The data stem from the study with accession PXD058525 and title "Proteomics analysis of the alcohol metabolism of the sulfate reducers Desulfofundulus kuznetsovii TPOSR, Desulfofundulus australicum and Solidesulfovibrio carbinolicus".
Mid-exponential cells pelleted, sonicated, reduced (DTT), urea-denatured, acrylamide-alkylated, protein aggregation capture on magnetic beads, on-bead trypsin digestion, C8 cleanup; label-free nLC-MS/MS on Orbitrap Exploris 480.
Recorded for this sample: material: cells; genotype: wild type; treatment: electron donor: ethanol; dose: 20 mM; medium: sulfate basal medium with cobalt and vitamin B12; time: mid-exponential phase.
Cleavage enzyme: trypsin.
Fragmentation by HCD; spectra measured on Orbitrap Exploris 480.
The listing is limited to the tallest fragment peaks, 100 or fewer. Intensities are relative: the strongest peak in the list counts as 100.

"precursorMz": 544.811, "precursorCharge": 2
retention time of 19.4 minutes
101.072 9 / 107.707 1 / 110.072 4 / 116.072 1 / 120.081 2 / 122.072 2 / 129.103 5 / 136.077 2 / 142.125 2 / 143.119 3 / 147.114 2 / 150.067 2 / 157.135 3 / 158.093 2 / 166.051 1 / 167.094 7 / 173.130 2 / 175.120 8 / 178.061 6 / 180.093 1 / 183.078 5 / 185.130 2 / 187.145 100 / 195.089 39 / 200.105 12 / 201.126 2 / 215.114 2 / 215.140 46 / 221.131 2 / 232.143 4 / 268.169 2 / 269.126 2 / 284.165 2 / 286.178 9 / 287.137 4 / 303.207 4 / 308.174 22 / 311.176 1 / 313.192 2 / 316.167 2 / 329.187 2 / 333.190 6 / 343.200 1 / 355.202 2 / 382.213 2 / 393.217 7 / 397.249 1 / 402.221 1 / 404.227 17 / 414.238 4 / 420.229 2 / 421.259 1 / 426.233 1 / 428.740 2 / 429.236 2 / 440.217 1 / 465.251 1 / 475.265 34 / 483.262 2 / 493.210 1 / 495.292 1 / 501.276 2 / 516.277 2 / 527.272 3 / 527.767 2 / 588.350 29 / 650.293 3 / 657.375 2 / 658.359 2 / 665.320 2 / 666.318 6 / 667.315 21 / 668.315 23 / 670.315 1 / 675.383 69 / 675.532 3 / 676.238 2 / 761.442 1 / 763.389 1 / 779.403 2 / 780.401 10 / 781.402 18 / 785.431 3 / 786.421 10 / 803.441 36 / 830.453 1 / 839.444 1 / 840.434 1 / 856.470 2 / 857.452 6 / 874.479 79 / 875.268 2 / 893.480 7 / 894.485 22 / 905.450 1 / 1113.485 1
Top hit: TLAQSLAATGR
How sure: 0.99
Mods: none
Chemical formula: C45H81N15O16
Calculated monoisotopic mass: 1087.5986 Da
Matched intensity: 66%
Bonds covered: 9 of 10
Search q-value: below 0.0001
Source protein: Phosphodiesterase (C3Y92_16880, A0A4P6HPW8)
Order not shown by the fragments: T1-L2
Marked peaks: 187.145 -> a2+ | 874.479 -> y9+ | 675.383 -> y7+ | 215.140 -> b2+ | 803.441 -> y8+ | 475.265 -> y5+ | 588.350 -> y6+ | 404.227 -> y4+ | 200.105 -> internal AQ | 786.421 -> y8-NH3+ | 101.072 -> imm(Q) | 286.178 -> b3+ | 175.120 -> y1+ | 393.217 -> y8-H2O++ | 333.190 -> y3+ | 857.452 -> y9-NH3+ | 232.143 -> y2+ | 414.238 -> b4+ | 287.137 -> internal AQS | 157.135 -> internal LA-CO | 785.431 -> y8-H2O+ | 316.167 -> y3-NH3+ | 657.375 -> y7-H2O+ | 215.114 -> y2-NH3+ | 185.130 -> internal LA | 329.187 -> y7-H2O++ | 856.470 -> y9-H2O+ | 173.130 -> internal SL-CO | 269.126 -> internal AQS-H2O | 268.169 -> b3-H2O+ | 158.093 -> y1-NH3+ | 428.740 -> y9-H2O++ | 313.192 -> internal LAQ | 483.262 -> b5-H2O+ | 658.359 -> y7-NH3+ | 201.126 -> internal SL | 343.200 -> internal SLAA | 402.221 -> y8++